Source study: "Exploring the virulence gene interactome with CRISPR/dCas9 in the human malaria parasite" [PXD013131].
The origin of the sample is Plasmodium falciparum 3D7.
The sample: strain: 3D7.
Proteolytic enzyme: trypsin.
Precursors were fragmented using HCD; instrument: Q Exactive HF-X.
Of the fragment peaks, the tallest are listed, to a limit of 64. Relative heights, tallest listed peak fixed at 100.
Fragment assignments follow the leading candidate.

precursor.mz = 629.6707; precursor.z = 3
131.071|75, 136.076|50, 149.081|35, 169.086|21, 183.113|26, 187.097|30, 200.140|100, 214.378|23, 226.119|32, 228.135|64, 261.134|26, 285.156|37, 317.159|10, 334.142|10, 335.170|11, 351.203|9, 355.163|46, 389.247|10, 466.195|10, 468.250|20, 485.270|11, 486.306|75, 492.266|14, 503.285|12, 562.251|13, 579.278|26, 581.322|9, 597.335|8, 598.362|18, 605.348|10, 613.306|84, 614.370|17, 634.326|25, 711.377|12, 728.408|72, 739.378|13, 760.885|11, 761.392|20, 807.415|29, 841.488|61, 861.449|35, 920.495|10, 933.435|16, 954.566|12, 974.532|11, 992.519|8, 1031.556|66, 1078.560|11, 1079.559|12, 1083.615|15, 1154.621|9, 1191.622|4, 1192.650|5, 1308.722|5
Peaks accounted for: 389.25 is y3 +ITR, 486.31 is y4 +P, 614.37 is y5 +Q, 728.41 is y6 +N, 841.49 is y7 +I, 954.57 is y8 +I, 1083.62 is y9 +E, 1308.72 is y11 +PQ, 466.20 is b4, 579.28 is b5 +L, 933.44 is b8 +PQE, 597.34 is y5-NH3, 711.38 is y6-NH3, 334.14 is b3-H2O, 562.25 is b5-NH3, 355.16 is internal PQE, 136.08 is Y immonium
Proposed peptides:
* STYNLPQEIINQPITR [confident, 99%]
Modifications: none
Molecular formula: C83H135N23O27
Precursor error: +0.3 ppm
Share of listed intensity explained: 33%
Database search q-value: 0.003
Source protein: Mitochondrial-processing peptidase subunit beta, putative (PF3D7_0933600, Q8I2I2)
Position in protein: 28-43